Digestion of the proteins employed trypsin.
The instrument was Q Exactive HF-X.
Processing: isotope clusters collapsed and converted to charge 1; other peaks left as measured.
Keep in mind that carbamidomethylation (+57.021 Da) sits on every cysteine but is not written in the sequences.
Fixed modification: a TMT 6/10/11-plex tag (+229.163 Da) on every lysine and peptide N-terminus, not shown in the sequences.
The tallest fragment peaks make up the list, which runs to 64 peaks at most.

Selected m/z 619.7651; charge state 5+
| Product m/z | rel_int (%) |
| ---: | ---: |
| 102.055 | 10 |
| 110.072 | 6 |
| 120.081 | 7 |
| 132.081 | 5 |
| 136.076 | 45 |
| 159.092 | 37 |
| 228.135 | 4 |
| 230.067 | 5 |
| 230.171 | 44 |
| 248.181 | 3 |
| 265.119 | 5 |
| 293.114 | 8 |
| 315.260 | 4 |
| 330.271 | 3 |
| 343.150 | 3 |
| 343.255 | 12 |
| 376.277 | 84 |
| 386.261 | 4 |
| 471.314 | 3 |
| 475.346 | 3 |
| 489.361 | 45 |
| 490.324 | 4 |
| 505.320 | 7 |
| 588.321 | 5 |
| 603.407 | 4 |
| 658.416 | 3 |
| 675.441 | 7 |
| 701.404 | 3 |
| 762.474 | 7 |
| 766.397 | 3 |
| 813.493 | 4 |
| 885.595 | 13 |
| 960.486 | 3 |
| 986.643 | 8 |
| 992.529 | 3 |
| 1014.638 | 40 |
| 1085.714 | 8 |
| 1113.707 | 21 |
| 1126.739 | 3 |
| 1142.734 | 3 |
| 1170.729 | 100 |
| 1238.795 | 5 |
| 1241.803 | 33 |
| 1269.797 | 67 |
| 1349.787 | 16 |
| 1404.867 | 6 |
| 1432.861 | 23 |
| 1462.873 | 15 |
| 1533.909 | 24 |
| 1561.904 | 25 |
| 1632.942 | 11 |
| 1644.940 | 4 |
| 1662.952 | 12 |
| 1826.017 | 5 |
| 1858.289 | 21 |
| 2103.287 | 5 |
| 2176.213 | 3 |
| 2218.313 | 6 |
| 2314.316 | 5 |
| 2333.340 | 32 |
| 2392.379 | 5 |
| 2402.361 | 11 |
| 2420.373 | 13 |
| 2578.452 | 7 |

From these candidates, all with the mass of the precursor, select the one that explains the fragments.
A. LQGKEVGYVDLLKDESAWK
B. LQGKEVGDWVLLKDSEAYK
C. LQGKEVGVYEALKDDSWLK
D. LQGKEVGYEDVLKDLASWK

C; LQGKEVGVYEALKDDSWLK. Count the b and y ions that match: 9 for A, 7 for B, 24 for C and 8 for D.

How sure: confident, 99%
Peak identities: 102.055 -> immonium E, 136.076 -> immonium Y, 159.092 -> immonium W, 230.171 -> whole tag, 265.119 -> int. YE-CO, 293.114 -> int. YE, 315.260 -> a1, 343.255 -> b1, 376.277 -> y1, 471.314 -> b2, 489.361 -> y2, 588.321 -> int. KDD, 658.416 -> y3-NH3, 675.441 -> y3, 701.404 -> int. LKDD, 762.474 -> y4, 885.595 -> b4, 986.643 -> a5, 992.529 -> y6, 1014.638 -> b5, 1085.714 -> a6, 1113.707 -> b6, 1142.734 -> a7, 1170.729 -> b7, 1241.803 -> a8, 1269.797 -> b8, 1349.787 -> y7, 1404.867 -> a9, 1432.861 -> b9, 1462.873 -> y8, 1533.909 -> y9, 1561.904 -> b10, 1632.942 -> b11, 1644.940 -> y10-H2O, 1662.952 -> y10, 1826.017 -> y11, 2103.287 -> b13, 2218.313 -> b14, 2333.340 -> b15, 2392.379 -> a16, 2402.361 -> b16-H2O, 2420.373 -> b16